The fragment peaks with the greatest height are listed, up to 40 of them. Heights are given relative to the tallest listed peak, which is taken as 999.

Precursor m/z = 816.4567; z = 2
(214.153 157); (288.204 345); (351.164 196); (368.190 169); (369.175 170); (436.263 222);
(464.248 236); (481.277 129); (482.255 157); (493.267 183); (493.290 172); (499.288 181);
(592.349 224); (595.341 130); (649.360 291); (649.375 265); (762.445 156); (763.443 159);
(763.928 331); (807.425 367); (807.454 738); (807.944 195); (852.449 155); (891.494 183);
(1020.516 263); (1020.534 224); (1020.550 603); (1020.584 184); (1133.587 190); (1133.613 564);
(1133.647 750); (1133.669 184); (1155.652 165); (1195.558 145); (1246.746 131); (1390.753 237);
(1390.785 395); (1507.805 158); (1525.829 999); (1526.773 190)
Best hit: QLGSIIEELGVGAFAK, 99%
Modifications: none
Elemental formula: C74H122N18O23
Error: +3.6 ppm
Bonds covered: 9 of 15
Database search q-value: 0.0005
Precursor neutral mass: 1630.899 Da
Matched peaks:
- 214.15: a2
- 368.19: b4-H2O
- 369.18: b4-NH3
- 436.26: y4
- 481.28: b5-H2O
- 482.26: b5-NH3
- 493.27: y5
- 499.29: b5
- 592.35: y6
- 595.34: b6-NH3
- 649.36: y7
- 762.45: y8
- 807.45: p-H2O 2+
- 807.94: p-NH3 2+
- 852.45: b8-H2O
- 891.49: y9
- 1020.53: y10
- 1133.61: y11
- 1390.75: y14

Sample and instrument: Enzyme used for proteolysis: trypsin. Run on Q Exactive HF.